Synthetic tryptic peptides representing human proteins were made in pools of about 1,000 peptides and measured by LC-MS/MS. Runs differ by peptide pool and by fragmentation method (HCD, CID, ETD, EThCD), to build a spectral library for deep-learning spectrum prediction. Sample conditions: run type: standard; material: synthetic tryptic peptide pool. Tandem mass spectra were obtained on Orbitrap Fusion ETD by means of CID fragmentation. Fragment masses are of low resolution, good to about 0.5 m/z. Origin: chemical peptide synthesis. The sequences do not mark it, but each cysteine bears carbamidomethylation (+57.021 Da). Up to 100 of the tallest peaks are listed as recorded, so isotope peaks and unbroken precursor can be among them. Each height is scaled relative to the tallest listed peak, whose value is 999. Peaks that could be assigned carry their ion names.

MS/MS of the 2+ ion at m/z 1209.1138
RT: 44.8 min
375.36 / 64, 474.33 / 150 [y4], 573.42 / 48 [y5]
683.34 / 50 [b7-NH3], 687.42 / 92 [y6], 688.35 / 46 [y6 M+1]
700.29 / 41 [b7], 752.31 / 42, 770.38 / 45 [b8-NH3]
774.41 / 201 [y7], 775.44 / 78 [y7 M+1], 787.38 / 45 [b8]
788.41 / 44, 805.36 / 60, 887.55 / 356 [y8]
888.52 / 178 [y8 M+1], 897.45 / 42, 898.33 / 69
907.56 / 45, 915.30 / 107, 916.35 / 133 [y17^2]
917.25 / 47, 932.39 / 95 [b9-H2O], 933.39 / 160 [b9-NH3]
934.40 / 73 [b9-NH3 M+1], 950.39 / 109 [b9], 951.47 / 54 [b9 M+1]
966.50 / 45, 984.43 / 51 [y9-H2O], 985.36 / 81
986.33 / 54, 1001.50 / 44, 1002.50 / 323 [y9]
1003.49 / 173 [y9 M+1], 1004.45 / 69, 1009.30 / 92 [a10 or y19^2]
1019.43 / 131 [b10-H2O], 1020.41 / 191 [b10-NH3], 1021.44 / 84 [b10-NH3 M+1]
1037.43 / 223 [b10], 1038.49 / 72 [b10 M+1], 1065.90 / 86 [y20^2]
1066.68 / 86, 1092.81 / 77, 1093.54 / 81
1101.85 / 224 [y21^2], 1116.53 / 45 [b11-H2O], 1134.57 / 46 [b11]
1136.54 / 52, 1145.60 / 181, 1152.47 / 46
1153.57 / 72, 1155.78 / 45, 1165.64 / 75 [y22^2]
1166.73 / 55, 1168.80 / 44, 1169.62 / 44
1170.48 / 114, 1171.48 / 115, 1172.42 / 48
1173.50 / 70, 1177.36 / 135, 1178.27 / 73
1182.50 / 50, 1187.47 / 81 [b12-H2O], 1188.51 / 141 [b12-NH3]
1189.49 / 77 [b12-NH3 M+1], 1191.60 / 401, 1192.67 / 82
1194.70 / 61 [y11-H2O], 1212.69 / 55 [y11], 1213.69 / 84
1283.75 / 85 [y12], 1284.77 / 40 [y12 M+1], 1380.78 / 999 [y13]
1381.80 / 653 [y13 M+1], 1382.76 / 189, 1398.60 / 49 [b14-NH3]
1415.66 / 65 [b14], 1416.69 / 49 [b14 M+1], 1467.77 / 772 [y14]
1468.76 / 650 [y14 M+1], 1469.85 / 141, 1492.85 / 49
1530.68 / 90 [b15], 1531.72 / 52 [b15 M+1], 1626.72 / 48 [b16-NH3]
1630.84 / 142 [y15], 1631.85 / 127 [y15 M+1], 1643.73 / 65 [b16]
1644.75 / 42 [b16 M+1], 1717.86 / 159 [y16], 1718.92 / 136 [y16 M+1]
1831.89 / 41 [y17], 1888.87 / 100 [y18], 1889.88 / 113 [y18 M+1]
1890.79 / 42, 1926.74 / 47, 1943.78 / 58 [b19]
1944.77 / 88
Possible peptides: {"SQANQGNSYSPAPLDLSNVVLSR": "90%"}
Calculated monoisotopic mass: 2416.1983 Da
Matched intensity: 72%
Cleavages seen: 17 of 22
Precursor neutral mass: 2416.213 Da
Stretches of unproven order: N4-Q5, P13-L14, V20-R23